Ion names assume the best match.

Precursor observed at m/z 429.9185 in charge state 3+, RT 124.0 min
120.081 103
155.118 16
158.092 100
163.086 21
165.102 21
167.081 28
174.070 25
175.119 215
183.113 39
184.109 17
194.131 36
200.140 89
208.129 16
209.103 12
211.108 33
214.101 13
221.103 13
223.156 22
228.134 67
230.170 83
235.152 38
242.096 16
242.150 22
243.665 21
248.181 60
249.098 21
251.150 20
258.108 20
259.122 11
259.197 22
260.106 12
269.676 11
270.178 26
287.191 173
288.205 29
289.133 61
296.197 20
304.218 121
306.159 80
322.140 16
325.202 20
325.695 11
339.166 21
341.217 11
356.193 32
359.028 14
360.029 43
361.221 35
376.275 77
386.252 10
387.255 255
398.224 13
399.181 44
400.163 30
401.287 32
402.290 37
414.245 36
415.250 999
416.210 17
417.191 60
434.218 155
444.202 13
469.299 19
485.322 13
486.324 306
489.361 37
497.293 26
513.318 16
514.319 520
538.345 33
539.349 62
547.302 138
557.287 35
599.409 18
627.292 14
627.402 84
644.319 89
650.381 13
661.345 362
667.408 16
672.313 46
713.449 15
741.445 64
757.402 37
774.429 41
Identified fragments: y_1-NH3 = 158.092, y_1 = 175.119, internal QV-CO = 200.140, internal QV = 228.134, tag ion = 230.170, internal IQ = 242.150, a_1 = 259.197, internal QM = 260.106, b_1 = 287.191, y_2-NH3 = 289.133, y_2 = 306.159, internal QVL = 341.217, internal NIQ = 356.193, a_2 = 387.255, b_2-NH3 = 398.224, b_2 = 415.250, y_3-H2O = 416.210, y_3-NH3 = 417.191, y_3 = 434.218, a_3 = 486.324, b_3-NH3 = 497.293, b_3 = 514.319, y_4 = 547.302, a_4 = 599.409, b_4 = 627.402, y_5-NH3 = 644.319, y_5 = 661.345, a_5 = 713.449, b_5 = 741.445, y_6-NH3 = 757.402, y_6 = 774.429
ID: [TMT6plex]-GQVLNIQMR (99%)
Elemental formula: C52[13C]4H99N16[15N]O15S
Precursor mass error: +0.4 ppm
Bond coverage: 8 of 8
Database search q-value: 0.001
From protein: Lupus La protein (SSB, P05455)
Location: 135-143
Protein's organism: Homo sapiens

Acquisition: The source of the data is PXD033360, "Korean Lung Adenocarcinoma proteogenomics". Sample from Homo sapiens. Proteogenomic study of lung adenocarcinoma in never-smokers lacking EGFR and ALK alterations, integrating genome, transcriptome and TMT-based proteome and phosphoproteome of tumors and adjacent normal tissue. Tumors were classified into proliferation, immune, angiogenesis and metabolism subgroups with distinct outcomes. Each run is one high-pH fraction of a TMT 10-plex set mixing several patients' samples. Recorded for this sample: material: lung tissue; clinical group: never-smoker lung adenocarcinoma without EGFR or ALK alteration; extract: tryptic peptides, high-pH reversed-phase fraction, global proteome; fraction: 10. Protein cleavage by trypsin. Fragmentation by HCD; spectra measured on Q Exactive.